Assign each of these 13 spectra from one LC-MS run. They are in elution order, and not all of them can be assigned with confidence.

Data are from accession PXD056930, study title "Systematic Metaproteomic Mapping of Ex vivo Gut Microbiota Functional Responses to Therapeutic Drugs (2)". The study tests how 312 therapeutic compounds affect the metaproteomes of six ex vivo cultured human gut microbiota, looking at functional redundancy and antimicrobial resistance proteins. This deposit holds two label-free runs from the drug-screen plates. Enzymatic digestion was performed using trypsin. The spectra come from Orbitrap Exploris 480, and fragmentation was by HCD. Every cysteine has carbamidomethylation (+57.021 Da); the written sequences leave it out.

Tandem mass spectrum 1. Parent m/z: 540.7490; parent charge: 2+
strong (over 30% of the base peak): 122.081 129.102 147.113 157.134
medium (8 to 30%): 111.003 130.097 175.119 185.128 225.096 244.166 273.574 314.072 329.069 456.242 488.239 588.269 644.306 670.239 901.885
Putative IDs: unidentified
Neutral mass: 1079.483 Da

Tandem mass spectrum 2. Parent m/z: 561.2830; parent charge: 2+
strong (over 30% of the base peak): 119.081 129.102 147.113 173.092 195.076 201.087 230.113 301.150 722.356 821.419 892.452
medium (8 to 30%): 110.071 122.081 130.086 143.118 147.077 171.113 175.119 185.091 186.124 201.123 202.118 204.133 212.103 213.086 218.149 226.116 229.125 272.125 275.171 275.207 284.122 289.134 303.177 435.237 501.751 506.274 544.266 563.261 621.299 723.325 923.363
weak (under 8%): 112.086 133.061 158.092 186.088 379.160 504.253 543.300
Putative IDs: unassigned
Neutral mass: 1120.551 Da

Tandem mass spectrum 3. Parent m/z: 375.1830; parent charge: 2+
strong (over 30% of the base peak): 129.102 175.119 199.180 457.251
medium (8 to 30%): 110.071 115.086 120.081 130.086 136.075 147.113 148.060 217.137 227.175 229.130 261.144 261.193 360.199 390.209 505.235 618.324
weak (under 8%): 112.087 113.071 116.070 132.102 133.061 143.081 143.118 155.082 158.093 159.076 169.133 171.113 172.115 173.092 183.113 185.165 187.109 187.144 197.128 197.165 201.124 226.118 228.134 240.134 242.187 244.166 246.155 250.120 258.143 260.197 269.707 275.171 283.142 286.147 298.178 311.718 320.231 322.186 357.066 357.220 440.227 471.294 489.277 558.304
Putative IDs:
- MLDSGAR - probable
Error: -3.1 ppm; Share of listed intensity explained: 19%; Neutral mass: 748.351 Da
Fragment ions:
175.119 y1+
246.155 y2+
390.209 y4+
505.235 y5+
618.324 y6+
158.093 y1-NH3+
229.130 y2-NH3+
286.147 y3-NH3+
217.137 a2+
112.087 immonium R-NH3

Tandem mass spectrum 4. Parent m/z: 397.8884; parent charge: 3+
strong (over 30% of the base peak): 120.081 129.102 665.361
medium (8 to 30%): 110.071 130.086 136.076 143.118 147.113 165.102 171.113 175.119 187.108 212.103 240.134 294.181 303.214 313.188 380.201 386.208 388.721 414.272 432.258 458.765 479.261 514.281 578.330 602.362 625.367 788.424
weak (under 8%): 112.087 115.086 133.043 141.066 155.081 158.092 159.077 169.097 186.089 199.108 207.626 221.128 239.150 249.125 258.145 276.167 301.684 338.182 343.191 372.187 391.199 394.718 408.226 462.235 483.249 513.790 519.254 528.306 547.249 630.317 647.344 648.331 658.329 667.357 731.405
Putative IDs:
- FQKGEGLEKR - probable
Error: +2.2 ppm; Share of listed intensity explained: 30%; Neutral mass: 1190.643 Da
Fragment ions:
175.119 y1+
303.214 y2+
432.258 y3+
602.362 y5+
301.684 y5++
731.405 y6+
788.424 y7+
394.718 y7++
458.765 y8++
158.092 y1-NH3+
207.626 y3-H2O++
513.790 y9-H2O++
514.281 y9-NH3++
372.187 b7-NH3++
112.087 immonium R-NH3
120.081 immonium F

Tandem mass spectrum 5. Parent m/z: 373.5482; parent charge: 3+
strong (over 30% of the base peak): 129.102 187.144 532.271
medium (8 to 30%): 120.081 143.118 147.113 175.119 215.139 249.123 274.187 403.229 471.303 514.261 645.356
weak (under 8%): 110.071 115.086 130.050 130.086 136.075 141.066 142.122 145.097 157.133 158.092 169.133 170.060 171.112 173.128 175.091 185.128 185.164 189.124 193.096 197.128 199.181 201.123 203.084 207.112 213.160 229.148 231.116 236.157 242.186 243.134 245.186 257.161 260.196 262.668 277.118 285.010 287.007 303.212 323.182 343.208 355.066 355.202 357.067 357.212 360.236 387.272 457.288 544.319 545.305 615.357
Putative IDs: no confident match
Neutral mass: 1117.623 Da

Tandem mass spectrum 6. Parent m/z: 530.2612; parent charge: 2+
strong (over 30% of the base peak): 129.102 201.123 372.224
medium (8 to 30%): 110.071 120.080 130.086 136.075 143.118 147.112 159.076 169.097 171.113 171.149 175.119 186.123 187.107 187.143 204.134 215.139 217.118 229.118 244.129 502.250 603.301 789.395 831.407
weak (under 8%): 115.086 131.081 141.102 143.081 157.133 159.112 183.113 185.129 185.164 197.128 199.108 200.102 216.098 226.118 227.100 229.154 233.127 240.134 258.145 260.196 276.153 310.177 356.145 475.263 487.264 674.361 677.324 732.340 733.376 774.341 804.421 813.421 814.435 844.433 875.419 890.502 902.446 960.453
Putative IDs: no peptide assigned
Neutral mass: 1058.508 Da

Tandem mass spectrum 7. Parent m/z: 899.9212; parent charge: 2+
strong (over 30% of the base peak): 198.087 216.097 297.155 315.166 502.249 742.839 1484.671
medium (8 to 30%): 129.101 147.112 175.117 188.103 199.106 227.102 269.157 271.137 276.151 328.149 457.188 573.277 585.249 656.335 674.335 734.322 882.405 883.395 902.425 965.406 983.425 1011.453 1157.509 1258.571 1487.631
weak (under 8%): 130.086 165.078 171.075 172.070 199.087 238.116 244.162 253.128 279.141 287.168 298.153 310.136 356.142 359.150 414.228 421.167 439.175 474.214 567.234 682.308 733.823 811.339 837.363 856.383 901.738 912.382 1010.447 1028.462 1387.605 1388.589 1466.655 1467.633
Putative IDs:
- NTVPETEQPETAPEEK - secure
Error: +0.6 ppm; Share of listed intensity explained: 76%; Neutral mass: 1797.828 Da
Fragment ions:
147.112 y1+
276.151 y2+
502.249 y4+
573.277 y5+
674.335 y6+
1157.509 y10+
1258.571 y11+
1387.605 y12+
1484.671 y13+
742.839 y13++
216.097 b2+
315.166 b3+
129.101 y1-H2O+
130.086 y1-NH3+
882.405 y8-H2O+
883.395 y8-NH3+
1011.453 y9-NH3+
1466.655 y13-H2O+
1467.633 y13-NH3+
733.823 y13-H2O++
734.322 y13-NH3++
198.087 b2-H2O+
297.155 b3-H2O+
188.103 a2+
287.168 a3+
199.106 int PE-CO
227.102 int PE
310.136 int PET-H2O
328.149 int PET
356.142 int PEE
457.188 int PETE
585.249 int PETEQ

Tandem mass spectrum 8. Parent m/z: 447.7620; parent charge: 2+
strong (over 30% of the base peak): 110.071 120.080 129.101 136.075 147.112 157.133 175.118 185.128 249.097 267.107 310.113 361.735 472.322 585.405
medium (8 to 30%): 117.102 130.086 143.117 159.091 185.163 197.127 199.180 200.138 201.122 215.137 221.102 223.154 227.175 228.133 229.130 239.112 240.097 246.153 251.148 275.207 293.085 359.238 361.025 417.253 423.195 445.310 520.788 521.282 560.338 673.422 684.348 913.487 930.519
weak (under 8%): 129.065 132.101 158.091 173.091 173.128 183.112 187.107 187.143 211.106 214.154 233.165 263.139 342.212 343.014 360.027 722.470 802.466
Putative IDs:
- DGHLLALR - uncertain
Neutral mass: 893.509 Da
Fragment ions:
175.118 y1+
359.238 y3+
472.322 y4+
585.405 y5+
722.470 y6+
361.735 y6++
310.113 b3+
423.195 b4+
158.091 y1-NH3+
342.212 y3-NH3+
110.071 immonium H

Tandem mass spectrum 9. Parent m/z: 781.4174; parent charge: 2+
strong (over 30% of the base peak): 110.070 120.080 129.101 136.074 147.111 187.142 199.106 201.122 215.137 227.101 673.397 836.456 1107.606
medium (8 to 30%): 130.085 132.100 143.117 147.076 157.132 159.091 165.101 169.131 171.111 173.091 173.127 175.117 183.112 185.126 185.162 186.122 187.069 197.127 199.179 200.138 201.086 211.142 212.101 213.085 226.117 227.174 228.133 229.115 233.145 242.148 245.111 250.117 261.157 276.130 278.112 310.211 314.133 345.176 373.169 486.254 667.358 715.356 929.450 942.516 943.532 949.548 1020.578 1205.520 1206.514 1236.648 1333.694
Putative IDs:
- EVPESALYGVQTLR - probable
Error: +3.5 ppm; Share of listed intensity explained: 26%; Neutral mass: 1560.820 Da
Fragment ions:
175.117 y1+
673.397 y6+
836.456 y7+
949.548 y8+
1020.578 y9+
1107.606 y10+
1236.648 y11+
1333.694 y12+
667.358 y12++
229.115 b2+
201.122 a2+
314.133 int PES
136.074 immonium Y

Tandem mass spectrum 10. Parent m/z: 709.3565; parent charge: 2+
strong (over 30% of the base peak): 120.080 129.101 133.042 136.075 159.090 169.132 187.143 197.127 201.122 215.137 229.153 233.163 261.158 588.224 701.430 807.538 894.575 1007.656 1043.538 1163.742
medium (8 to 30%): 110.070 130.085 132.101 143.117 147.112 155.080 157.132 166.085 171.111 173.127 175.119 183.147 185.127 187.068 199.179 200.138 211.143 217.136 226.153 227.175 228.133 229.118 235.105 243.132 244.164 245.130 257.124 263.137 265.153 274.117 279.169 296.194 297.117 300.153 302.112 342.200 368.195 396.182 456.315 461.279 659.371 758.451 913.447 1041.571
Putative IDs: no confident match
Neutral mass: 1416.698 Da

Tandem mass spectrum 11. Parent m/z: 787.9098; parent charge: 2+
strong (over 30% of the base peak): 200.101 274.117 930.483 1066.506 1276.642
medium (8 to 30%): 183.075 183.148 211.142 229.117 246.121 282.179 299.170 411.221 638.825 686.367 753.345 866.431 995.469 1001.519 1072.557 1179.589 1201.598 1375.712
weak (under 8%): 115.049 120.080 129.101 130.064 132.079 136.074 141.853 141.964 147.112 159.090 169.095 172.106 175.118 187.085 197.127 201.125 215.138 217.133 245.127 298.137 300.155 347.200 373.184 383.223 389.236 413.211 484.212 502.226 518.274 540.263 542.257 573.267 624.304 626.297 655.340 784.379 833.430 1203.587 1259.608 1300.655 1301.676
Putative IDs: unknown
Neutral mass: 1573.805 Da

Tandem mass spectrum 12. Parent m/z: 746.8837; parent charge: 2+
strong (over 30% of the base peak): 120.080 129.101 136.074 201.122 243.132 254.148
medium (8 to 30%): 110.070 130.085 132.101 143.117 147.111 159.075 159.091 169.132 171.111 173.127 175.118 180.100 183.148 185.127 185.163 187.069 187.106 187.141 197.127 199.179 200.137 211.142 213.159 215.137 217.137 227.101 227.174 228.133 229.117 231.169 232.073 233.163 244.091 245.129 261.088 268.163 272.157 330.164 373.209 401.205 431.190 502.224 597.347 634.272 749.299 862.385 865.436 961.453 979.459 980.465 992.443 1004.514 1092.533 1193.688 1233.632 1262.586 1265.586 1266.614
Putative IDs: no confident match
Neutral mass: 1491.753 Da

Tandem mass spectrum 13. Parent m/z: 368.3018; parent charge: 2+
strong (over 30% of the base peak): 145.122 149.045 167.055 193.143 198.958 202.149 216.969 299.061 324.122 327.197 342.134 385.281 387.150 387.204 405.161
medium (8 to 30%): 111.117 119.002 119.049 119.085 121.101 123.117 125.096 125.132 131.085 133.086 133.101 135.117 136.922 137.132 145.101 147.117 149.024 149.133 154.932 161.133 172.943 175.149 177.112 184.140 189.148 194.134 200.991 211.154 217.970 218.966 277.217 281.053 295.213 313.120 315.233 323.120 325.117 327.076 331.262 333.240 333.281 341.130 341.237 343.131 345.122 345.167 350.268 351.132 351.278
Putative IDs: no confident match
Neutral mass: 734.589 Da